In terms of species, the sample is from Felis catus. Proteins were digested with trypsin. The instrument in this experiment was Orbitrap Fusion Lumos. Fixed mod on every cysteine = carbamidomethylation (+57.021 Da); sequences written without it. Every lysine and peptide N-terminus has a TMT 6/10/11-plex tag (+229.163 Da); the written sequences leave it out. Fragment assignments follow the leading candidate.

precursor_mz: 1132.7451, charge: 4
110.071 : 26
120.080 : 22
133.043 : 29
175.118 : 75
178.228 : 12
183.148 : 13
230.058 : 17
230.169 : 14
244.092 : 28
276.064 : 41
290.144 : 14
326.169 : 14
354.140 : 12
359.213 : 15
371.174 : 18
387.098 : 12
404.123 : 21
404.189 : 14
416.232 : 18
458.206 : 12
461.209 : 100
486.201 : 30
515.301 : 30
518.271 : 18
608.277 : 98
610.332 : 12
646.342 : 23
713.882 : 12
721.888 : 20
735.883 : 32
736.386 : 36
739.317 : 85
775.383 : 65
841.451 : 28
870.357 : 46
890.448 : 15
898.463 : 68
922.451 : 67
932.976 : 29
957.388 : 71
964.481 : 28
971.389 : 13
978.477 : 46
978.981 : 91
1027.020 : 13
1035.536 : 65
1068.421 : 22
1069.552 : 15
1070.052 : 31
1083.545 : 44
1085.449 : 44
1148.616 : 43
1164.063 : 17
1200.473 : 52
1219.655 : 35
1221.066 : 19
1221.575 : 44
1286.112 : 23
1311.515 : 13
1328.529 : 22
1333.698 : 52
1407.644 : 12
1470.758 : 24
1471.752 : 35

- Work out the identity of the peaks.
  461.209 y4; 608.277 y5; 978.981 b15^2+ iso1; 739.317 y6; 175.118 y1; 957.388 y8; 898.463 b14^2+; 922.451 b6; 775.383 b5; 1035.536 b7; 1333.698 b10; 1200.473 y10; 978.477 b15^2+; 870.357 y7; 1085.449 y9; 1221.575 b19^2+ iso1; 1083.545 b17^2+; 1148.616 b8; 276.064 internal DC; 736.386 b11^2+ iso1; 1219.655 b9; 1471.752 b11 iso1; 735.883 b11^2+; 515.301 b3; 486.201 internal PLDC; 133.043 imm C(cam); 244.092 internal DQ; 110.071 imm H; 1470.758 b11; 646.342 b4; 1328.529 y11; 1068.421 y9-NH3; 120.080 imm F; 404.123 internal CDQ; 1221.066 b19^2+; 371.174 internal CPI; 416.232 b2; 359.213 b1; 290.144 y2; 404.189 y3; 326.169 internal PLD; 230.169 cleaved tag; 1311.515 y11-NH3

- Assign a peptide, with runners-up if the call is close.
  EGVMEFLLANHPLDCPICDQGGECDLQDQSMMFGNDR, probability 99%

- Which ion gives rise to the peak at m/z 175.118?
  That's y1 at m/z 175.118, in other words the last residue (R), charge 1+.